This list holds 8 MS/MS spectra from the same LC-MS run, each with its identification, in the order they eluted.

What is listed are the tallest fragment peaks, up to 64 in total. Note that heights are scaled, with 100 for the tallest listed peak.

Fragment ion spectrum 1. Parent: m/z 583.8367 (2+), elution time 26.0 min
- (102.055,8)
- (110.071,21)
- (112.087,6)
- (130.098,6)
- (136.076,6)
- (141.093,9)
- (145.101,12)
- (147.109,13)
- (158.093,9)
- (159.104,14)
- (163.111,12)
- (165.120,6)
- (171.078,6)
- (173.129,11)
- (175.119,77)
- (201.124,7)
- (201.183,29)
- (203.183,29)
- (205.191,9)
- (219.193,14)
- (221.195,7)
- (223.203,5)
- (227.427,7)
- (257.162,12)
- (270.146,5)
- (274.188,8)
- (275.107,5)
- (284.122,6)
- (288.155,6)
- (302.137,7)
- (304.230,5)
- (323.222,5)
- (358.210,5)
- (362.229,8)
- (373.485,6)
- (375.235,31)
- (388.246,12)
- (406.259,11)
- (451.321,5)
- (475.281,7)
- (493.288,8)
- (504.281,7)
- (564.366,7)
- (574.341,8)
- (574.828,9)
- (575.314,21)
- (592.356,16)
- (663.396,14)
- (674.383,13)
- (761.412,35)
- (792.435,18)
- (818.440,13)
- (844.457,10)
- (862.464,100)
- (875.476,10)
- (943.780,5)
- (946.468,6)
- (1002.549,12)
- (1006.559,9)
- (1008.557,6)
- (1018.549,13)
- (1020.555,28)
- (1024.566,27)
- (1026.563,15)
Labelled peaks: y1 +R 175.119 | y2 +V 274.188 | y3 +T 375.235 | y4 +E 504.281 | y5 +A 575.314 | y6 +V 674.383 | y7 +S 761.412 | b1 +(itraq8)-T 406.259 | b2 +S 493.288 | b3 +V 592.356 | b4 +A 663.396 | b5 +E 792.435 | y1-NH3 158.093 | y2-NH3 257.162 | y3-NH3 358.210 | b2-H2O 475.281 | b3-H2O 574.341 | b6-H2O 875.476 | a3 564.366 | p-H2O++ 574.828 | immonium E 102.055 | immonium R-NH3 112.087
Sequence: (itraq8)-TSVAETVR
Estimated probability: 0.99
Molecular formula: C42[13C]7H87N14[15N]O17
Calculated mass: 1165.6610 Da
Bond coverage: 7 of 7

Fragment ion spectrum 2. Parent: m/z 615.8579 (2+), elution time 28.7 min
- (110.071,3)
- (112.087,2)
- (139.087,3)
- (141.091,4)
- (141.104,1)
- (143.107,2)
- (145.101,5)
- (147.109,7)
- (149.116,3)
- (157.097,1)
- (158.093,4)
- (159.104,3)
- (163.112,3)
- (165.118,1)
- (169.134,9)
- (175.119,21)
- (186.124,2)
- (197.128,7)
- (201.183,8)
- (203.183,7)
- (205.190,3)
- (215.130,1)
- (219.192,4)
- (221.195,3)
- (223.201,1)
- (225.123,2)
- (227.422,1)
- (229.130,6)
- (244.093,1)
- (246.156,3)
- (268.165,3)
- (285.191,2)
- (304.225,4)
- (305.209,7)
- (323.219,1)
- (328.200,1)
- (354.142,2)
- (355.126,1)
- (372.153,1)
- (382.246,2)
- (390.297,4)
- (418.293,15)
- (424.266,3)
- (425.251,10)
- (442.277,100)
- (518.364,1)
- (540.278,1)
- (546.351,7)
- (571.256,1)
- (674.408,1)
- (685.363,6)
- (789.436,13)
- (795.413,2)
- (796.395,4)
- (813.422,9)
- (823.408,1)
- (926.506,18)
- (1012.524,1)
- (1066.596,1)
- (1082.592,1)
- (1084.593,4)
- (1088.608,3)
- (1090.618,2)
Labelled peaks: y1 +R 175.119 | y2 +A 246.156 | y4 +PV 442.277 | y7 +AGD 685.363 | y8 +Q 813.422 | b1 +(itraq8)-I 418.293 | b2 +Q 546.351 | b4 +AG 674.408 | b5 +D 789.436 | y1-NH3 158.093 | y2-NH3 229.130 | y3-NH3 328.200 | y4-H2O 424.266 | y4-NH3 425.251 | y5-NH3 540.278 | y8-H2O 795.413 | y8-NH3 796.395 | a1 390.297 | a2 518.364 | internal PV-CO 169.134 | internal PV 197.128 | internal AGD 244.093 | internal PVA 268.165 | internal QAGD 372.153 | immonium R-NH3 112.087
Sequence: (itraq8)-IQAGDPVAR
Estimated probability: 0.99
Molecular formula: C46[13C]7H91N16[15N]O16
Calculated mass: 1229.7035 Da
Bond coverage: 6 of 8

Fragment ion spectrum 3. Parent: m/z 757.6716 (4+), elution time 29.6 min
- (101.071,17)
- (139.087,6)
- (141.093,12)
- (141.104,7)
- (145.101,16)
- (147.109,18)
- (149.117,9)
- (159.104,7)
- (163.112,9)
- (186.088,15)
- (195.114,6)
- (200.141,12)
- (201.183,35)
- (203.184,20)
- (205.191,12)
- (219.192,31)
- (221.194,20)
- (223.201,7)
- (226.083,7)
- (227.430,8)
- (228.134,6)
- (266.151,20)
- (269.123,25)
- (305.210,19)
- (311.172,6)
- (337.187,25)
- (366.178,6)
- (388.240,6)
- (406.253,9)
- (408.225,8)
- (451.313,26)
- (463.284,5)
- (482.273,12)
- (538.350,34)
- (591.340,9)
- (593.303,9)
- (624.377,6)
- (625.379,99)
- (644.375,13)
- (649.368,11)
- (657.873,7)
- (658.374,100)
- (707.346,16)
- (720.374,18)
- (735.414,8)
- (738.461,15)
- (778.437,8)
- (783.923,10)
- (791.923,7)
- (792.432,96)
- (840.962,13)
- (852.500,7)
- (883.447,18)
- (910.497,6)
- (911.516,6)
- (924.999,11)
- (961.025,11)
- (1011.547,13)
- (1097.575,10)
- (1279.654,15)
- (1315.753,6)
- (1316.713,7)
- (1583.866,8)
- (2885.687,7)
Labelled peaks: y1 +K(itraq8) 451.313 | y2 +S 538.350 | y3 +S 625.379 | y4 +I 738.461 | y5 +N 852.500 | b1 +(itraq8)-T 406.253 | b2 +G 463.284 | b3 +Q 591.340 | b4 +E 720.374 | b5 +Y 883.447 | b6 +K(itraq8) 1315.753 | b6++ 658.374 | b8++ +PG 735.414 | b9 +N 1583.866 | b9++ 792.432 | b10++ +P 840.962 | b12++ +PA 924.999 | y6-NH3++ 482.273 | b6-H2O++ 649.368 | b9-NH3++ 783.923 | internal GQ 186.088 | internal NI-CO 200.141 | internal NI 228.134 | internal PGN 269.123 | internal PAAA 311.172 | internal PPAA 337.187 | internal PGNP 366.178 | internal PPAAA 408.225 | immonium Q 101.071 | intact tag 305.210
Sequence: (itraq8)-TGQEYK(itraq8)PGNPPAAAGQNISSK(itraq8)
Estimated probability: 0.99
Molecular formula: C111[13C]21H215N36[15N]3O41
Calculated mass: 3026.6553 Da
Bond coverage: 15 of 20
Protein's organism: Capra hircus

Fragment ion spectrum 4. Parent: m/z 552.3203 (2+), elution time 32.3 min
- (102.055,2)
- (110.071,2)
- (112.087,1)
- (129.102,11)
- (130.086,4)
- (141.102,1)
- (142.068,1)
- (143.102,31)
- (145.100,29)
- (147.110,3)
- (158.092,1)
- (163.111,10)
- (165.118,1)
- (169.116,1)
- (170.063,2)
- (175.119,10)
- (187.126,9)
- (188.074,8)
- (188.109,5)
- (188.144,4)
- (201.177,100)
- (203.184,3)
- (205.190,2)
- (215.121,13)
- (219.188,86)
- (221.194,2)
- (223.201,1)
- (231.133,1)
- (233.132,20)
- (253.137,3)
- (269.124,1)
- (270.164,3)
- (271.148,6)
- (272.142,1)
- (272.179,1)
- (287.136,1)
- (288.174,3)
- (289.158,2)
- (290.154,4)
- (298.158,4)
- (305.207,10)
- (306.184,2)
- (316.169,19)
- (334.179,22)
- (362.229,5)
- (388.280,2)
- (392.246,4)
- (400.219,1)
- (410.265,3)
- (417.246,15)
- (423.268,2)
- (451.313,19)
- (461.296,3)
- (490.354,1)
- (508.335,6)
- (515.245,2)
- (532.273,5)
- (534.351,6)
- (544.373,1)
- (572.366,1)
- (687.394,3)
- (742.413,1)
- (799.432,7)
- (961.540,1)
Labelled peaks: y1 +R 175.119 | y3 +LE 417.246 | y4 +D 532.273 | y6 +PL 742.413 | b1 +(itraq8)-G 362.229 | b3 +PL 572.366 | b4 +D 687.394 | y1-NH3 158.092 | y2-NH3 287.136 | y3-NH3 400.219 | y4-NH3 515.245 | a3 544.373 | immonium E 102.055 | immonium R-NH3 112.087
Sequence: (itraq8)-GPLDLER
Estimated probability: 0.90
Molecular formula: C41[13C]7H82N13[15N]O15
Calculated mass: 1102.6289 Da
Bond coverage: 4 of 6

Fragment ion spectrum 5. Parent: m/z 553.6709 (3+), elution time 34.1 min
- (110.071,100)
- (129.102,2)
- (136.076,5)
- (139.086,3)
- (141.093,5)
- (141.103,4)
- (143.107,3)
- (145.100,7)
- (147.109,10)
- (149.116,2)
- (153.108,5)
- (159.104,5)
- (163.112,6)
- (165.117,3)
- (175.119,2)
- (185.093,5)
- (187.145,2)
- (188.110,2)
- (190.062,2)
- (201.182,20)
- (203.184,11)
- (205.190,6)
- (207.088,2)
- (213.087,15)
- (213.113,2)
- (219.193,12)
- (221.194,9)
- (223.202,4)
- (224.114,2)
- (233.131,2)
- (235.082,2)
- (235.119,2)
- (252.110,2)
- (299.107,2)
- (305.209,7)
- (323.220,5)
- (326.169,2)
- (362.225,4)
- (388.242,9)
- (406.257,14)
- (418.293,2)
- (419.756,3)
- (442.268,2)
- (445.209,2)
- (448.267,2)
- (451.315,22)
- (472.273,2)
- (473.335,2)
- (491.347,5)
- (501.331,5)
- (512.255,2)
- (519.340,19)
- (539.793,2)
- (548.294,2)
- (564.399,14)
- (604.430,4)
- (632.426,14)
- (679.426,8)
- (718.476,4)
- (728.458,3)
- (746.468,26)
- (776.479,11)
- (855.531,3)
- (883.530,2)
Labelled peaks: y1 +K(itraq8) 451.315 | y2 +I 564.399 | y3 +D 679.426 | y4 +P 776.479 | b1 +(itraq8)-T 406.257 | b2 +L 519.340 | b3 +L 632.426 | b4 +N 746.468 | b5 +H 883.530 | b5++ 442.268 | y5-H2O++ 448.267 | b2-H2O 501.331 | b4-H2O 728.458 | b7-NH3++ 539.793 | a2 491.347 | a3 604.430 | a4 718.476 | a5 855.531 | internal PD-CO 185.093 | internal PD 213.087 | internal NH-CO 224.114 | internal HP 235.119 | internal NH 252.110 | internal PDI 326.169 | immonium H 110.071 | intact tag 305.209
Sequence: (itraq8)-TLLNHPDIK(itraq8)
Estimated probability: 0.99
Molecular formula: C61[13C]14H127N19[15N]2O20
Calculated mass: 1657.9977 Da
Bond coverage: 8 of 8

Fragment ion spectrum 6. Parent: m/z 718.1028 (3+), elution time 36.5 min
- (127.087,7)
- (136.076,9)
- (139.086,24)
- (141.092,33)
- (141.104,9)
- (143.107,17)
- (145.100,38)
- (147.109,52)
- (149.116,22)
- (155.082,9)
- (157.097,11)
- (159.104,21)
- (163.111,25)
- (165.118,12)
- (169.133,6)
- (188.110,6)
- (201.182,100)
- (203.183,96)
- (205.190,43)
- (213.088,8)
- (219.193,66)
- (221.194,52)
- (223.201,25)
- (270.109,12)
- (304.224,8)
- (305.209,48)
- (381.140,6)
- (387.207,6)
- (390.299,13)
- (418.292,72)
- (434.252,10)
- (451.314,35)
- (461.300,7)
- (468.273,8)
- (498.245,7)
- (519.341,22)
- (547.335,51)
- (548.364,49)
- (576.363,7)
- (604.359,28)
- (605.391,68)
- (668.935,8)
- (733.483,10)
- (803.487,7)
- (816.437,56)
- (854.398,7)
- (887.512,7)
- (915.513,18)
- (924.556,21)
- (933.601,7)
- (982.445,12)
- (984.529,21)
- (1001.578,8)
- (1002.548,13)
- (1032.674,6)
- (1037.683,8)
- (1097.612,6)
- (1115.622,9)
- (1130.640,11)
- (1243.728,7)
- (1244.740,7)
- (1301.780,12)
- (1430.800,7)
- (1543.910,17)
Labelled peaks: y1 +K(itraq8) 451.314 | y2 +P 548.364 | y3 +G 605.391 | y4 +K(itraq8) 1037.683 | y4++ 519.341 | y7++ +VSL 668.935 | y10++ +GPD 803.487 | b1 +(itraq8)-L 418.292 | b2 +E 547.335 | b3 +G 604.359 | b5 +PD 816.437 | b6 +V 915.513 | b7 +S 1002.548 | b8 +L 1115.622 | b7-H2O 984.529 | b8-H2O 1097.612 | a1 390.299 | a3 576.363 | a6 887.512 | internal GPD 270.109 | intact tag 305.209
Sequence: (itraq8)-LEGPDVSLK(itraq8)GPK(itraq8)
Estimated probability: 0.99
Molecular formula: C76[13C]21H166N23[15N]3O27
Calculated mass: 2151.3031 Da
Bond coverage: 10 of 11
Protein's organism: Capra hircus

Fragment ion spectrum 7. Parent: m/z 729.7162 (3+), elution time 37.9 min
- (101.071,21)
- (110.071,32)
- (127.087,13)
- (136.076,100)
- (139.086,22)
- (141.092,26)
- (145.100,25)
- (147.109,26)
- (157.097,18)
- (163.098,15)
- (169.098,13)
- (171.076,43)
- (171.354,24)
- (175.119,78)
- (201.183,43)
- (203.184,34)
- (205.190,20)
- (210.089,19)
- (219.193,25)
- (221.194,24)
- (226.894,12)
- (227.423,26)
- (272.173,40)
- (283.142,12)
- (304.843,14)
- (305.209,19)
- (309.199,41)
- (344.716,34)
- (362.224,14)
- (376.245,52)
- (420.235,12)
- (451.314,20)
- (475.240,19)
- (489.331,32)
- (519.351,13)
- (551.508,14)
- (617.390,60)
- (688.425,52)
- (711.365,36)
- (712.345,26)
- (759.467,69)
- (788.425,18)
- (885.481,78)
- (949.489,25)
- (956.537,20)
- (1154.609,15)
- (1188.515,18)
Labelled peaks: y1 +R 175.119 | y9 949.489 | y9++ 475.240 | b1 +(itraq8)-A 376.245 | b2 +L 489.331 | b3 +Q 617.390 | b4 +A 688.425 | b5 +A 759.467 | y8-CH4SO 788.425 | immonium Q 101.071 | immonium Y 136.076 | intact tag 305.209
Sequence: (itraq8)-ALQAAYGTSAPSM(ox)TSAALR
Estimated probability: 0.90
Molecular formula: C86[13C]7H155N26[15N]O31S
Calculated mass: 2186.1308 Da
Bond coverage: 7 of 18

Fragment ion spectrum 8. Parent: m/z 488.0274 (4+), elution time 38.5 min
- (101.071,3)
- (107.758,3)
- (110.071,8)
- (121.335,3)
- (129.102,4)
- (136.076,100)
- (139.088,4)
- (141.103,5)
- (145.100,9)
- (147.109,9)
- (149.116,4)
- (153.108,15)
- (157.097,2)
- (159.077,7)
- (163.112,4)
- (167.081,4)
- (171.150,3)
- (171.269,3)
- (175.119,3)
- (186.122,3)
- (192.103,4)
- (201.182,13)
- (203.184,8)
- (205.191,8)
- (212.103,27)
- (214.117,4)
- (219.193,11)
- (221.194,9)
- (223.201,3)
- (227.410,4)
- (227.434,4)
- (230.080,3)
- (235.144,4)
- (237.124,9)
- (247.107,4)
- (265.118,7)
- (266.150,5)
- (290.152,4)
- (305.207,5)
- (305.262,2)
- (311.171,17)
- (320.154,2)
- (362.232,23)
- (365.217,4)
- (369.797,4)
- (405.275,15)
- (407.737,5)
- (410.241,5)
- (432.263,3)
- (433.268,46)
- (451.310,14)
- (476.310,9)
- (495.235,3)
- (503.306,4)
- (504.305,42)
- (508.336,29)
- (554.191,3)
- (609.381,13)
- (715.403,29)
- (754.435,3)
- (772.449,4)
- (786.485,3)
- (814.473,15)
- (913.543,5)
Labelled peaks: y1 +K(itraq8) 451.310 | y2 +G 508.336 | y3 +T 609.381 | y4 +Y 772.449 | b1 +(itraq8)-G 362.232 | b2 +A 433.268 | b3 +A 504.305 | b5 +PN 715.403 | b6 +V 814.473 | b7 +V 913.543 | y4-H2O 754.435 | a2 405.275 | a3 476.310 | internal TG 159.077 | internal NV-CO 186.122 | internal PN 212.103 | internal NV 214.117 | internal YT-CO 237.124 | internal YT-H2O 247.107 | internal YT 265.118 | internal PNV 311.171 | immonium Y 136.076
Sequence: (itraq8)-GAAPNVVYTYTGK(itraq8)
Estimated probability: 0.99
Molecular formula: C75[13C]14H141N21[15N]2O25
Calculated mass: 1948.0879 Da
Bond coverage: 10 of 12

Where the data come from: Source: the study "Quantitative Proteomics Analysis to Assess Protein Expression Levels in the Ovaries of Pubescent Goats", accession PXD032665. The sample was taken from Capra hircus. Conditions of this sample: strain: Anhui white goat; material: ovary; itraq mix: prepubertal and pubertal ovaries. Proteolysis: trypsin. The peptides were measured on Q Exactive HF.